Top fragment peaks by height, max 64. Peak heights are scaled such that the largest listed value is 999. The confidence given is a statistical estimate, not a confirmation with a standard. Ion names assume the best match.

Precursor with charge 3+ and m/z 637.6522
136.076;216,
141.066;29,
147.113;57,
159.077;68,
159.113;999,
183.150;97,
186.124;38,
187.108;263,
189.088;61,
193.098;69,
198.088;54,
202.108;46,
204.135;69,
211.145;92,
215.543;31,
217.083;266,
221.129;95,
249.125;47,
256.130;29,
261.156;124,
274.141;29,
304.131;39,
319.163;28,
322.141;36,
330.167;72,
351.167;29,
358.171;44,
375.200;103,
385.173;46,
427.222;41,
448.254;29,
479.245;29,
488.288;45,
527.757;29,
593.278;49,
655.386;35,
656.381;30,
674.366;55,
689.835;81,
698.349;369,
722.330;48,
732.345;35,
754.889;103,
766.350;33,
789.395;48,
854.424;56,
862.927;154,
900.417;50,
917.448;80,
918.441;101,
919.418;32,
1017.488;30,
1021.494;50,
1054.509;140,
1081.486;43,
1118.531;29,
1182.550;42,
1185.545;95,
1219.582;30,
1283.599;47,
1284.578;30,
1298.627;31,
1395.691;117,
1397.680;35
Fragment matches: no ion series assigned
Peptide matches: unknown

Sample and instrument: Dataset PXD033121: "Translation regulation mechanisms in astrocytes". Organism of origin: Mus musculus. Digestion enzyme: trypsin. The fragmentation method was HCD, and the measurements were made on Q Exactive HF.